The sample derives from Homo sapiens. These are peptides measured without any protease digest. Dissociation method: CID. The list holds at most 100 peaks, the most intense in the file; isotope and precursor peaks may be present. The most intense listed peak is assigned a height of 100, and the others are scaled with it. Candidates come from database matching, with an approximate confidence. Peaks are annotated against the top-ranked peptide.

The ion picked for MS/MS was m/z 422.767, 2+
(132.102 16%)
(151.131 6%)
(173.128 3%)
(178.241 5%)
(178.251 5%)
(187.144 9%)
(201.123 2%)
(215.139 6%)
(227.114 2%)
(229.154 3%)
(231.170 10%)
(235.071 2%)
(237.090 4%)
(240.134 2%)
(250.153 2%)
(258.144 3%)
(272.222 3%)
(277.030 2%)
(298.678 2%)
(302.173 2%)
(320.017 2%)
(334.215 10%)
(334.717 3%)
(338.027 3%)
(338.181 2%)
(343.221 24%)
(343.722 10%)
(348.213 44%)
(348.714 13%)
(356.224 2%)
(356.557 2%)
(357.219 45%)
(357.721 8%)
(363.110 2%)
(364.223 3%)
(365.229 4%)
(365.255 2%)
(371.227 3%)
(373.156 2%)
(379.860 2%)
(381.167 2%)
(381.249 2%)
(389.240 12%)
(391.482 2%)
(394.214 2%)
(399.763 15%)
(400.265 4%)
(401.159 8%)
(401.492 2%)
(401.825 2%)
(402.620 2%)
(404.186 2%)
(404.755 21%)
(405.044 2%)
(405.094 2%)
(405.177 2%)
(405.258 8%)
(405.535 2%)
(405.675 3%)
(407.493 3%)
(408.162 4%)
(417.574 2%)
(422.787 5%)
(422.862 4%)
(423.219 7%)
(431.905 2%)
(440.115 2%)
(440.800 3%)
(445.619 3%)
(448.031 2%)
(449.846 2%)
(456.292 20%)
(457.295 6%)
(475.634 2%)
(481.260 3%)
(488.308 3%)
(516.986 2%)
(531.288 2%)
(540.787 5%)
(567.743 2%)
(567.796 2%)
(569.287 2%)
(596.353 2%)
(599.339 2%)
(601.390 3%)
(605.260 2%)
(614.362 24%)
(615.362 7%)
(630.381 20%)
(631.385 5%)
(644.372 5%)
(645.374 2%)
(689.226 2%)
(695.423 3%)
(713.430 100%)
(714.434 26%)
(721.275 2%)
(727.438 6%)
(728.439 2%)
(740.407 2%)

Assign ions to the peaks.
- 132.102: y1
- 173.128: internal-TV-CO
- 201.123: internal-TV
- 227.114: b2-NH3
- 231.170: y2
- 240.134: internal-VGT-H2O
- 258.144: internal-VGT
- 298.678: b6-H2O^2
- 348.213: b7-H2O^2
- 348.714: b7-H2O^2+i
- 371.227: y4-H2O
- 389.240: y4
- 456.292: b4
- 457.295: b4+i
- 488.308: y5
- 596.353: b6-H2O
- 601.390: y6
- 614.362: b6
- 615.362: b6+i
- 695.423: b7-H2O
- 713.430: b7
- 714.434: b7+i

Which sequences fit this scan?
SRLVGTVL - very strong, 99%

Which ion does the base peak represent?
Peak m/z 713.430 -> b7: the first 7 residues (SRLVGTV), charge 1+.

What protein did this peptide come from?
E3 ubiquitin-protein ligase UBR4 (UBR4, Q5T4S7), residues 4260 to 4267.